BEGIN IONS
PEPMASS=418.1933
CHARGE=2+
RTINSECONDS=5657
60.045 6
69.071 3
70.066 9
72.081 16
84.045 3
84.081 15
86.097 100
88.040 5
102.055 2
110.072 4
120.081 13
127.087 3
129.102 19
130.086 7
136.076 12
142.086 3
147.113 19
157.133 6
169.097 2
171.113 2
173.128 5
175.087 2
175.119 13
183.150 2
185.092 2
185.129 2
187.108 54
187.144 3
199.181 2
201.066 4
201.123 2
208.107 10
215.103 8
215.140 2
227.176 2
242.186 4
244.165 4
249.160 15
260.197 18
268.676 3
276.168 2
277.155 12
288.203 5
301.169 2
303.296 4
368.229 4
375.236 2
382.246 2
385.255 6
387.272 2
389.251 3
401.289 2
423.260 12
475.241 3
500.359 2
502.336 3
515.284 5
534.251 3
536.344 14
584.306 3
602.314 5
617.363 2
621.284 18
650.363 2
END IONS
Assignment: DVSC[Methylthio]PIR, 95%
Elemental formula: C33H58N10O11S2
Precursor mass error: -0.9 ppm
Bonds covered: 5 of 6
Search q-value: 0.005
Protein: Polycomb protein Suz12 (Suz12, Q80U70)
Location: 200-206
Organism: Mus musculus
Stretches of unproven order: D1-V2
What each peak is:
ion	m/z
immonium S	60.045
immonium P	70.066
immonium V	72.081
immonium L/I	86.097
a1+	88.040
y1+	175.119
a2+	187.108
b2+	215.103
y2+	288.203
y3-NH3+	368.229
y3+	385.255
y4+	534.251
y5+	621.284

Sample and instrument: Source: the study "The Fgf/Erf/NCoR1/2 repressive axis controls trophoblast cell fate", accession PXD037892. Species: Mus musculus. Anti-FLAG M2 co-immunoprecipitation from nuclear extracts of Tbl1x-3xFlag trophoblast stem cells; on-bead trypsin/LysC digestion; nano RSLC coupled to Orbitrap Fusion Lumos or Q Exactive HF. Sample details: strain: TSGFP trophoblast stem cell line; material: trophoblast stem cells; genotype: Tbl1x-3xFlag overexpression; treatment: PD0325901; dose: 3 µM; extract: anti-FLAG co-immunoprecipitation of nuclear extract, on-bead digest; method: Q Exactive HF. Digested with trypsin. Note that fragmentation was by HCD.